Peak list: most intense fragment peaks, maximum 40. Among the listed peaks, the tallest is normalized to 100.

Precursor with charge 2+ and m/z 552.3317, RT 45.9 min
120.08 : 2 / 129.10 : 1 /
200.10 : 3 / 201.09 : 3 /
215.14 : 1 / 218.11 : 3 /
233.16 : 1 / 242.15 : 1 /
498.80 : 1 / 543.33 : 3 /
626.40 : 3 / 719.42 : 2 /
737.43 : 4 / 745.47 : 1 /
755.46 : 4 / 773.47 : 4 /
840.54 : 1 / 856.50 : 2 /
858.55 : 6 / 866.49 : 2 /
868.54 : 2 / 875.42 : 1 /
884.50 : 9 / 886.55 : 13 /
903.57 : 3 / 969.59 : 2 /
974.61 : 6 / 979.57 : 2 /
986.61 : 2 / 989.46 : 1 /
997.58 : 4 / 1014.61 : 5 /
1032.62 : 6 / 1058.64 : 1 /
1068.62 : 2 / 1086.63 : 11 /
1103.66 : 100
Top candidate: ELRVKFLQA, 0.99
Formula: C51H86N14O13
Monoisotopic mass: 1102.6499 Da
Precursor error: -0.9 ppm
Bond coverage: 5 of 8
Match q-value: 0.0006
Source protein: Conserved oligomeric Golgi complex subunit 8 (COG8, Q96MW5)
Taxon: Homo sapiens
Precursor neutral mass: 1102.649 Da
Order taken from the database: L2-K5
Interpreted peaks: 218.11 y2, 974.61 y8, 626.40 b5, 773.47 b6, 886.55 b7, 1014.61 b8, 200.10 y2-H2O, 201.09 y2-NH3, 755.46 b6-H2O, 868.54 b7-H2O, 997.58 b8-NH3, 498.80 b8-H2O^2, 215.14 a2, 745.47 a6, 858.55 a7, 986.61 a8, 543.33 precursor-H2O^2, 1103.66 precursor, 120.08 imm F

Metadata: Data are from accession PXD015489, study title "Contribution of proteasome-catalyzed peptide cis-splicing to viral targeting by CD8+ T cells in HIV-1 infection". Sample species: Homo sapiens. There was no protease digestion in this experiment. The mass spectrometer was Orbitrap Fusion Lumos.